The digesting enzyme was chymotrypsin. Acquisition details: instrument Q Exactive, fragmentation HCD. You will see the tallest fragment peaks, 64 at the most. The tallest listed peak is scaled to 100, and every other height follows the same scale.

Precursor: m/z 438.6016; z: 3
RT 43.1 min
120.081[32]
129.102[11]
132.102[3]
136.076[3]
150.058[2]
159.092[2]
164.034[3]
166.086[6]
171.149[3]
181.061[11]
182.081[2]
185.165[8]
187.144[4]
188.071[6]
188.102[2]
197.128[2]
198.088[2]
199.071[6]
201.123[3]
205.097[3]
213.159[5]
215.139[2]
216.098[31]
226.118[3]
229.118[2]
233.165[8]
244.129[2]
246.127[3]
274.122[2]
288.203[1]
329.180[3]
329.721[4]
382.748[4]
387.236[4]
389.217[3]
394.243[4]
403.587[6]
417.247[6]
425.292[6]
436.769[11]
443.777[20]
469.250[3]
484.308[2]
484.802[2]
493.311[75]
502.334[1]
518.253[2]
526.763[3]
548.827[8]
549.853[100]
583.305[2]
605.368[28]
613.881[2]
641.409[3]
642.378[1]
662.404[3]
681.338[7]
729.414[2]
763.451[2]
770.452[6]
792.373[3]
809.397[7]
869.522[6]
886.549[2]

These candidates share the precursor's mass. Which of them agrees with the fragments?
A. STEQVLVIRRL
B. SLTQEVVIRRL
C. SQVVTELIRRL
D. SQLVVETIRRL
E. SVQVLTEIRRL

D: SQLVVETIRRL. Matched ions (b and y): 3 for A, 4 for B, 5 for C, 11 for D and 4 for E.

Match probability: 99%
Fragment assignments: 132.102: y1, 288.203: y2, 329.721: y5++, 394.243: y6++, 886.549: y7, 443.777: y7++, 493.311: y8++, 549.853: y9++, 613.881: y10++, 216.098: b2, 329.180: b3, 641.409: y5-NH3, 770.452: y6-NH3, 869.522: y7-NH3, 484.308: y8-H2O++, 484.802: y8-NH3++, 605.368: y10-NH3++, 198.088: b2-H2O, 199.071: b2-NH3, 188.102: a2, 185.165: internal LV-CO, 187.144: internal TI-CO, 197.128: internal TI-H2O, 201.123: internal VE-CO, 213.159: internal LV, 215.139: internal TI, 229.118: internal VE